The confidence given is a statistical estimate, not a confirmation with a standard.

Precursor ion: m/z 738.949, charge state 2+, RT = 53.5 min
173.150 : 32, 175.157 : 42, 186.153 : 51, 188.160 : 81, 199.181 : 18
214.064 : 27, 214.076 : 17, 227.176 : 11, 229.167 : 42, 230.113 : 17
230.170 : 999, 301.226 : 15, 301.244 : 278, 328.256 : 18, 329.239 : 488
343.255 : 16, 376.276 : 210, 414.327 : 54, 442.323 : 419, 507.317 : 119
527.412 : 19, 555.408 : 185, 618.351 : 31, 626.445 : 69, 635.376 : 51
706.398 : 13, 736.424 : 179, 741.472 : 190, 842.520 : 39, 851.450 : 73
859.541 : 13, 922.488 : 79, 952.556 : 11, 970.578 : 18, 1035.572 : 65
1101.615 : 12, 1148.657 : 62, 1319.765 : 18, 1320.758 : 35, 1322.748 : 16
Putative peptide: (tmt)-VLIADTQMK(tmt)
Reliability: secure, 99%
PTMs: a TMT 6/10/11-plex tag on the N-terminus and a TMT 6/10/11-plex tag on K9 | Chemical formula: C60[13C]8H119N13[15N]2O18S | Monoisotopic mass: 1475.8787 Da | Share of listed intensity explained: 89% | Backbone bonds with an ion: 8 of 8 | Protein match: Titin (Ttn, A2ASS6) | Protein's organism: Mus musculus | Observed mass: 1475.883 Da | Order not fixed by the main ion series: none
Fragment annotation: 199.18 (internal LI-CO); 227.18 (internal LI); 230.11 (internal TQ); 230.17 (whole tag); 301.24 (a1); 329.24 (b1); 376.28 (y1); 414.33 (a2); 442.32 (b2); 507.32 (y2); 527.41 (a3); 555.41 (b3); 618.35 (y3-NH3); 626.45 (b4); 635.38 (y3); 736.42 (y4); 741.47 (b5); 842.52 (b6); 851.45 (y5); 922.49 (y6); 970.58 (b7); 1035.57 (y7); 1101.62 (b8); 1148.66 (y8)

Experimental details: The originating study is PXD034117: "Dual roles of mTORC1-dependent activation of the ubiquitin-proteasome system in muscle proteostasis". Source species: Mus musculus. Recorded for this sample: material: skeletal muscle. Peptides were generated by digestion with trypsin. Which instrument? Q Exactive HF.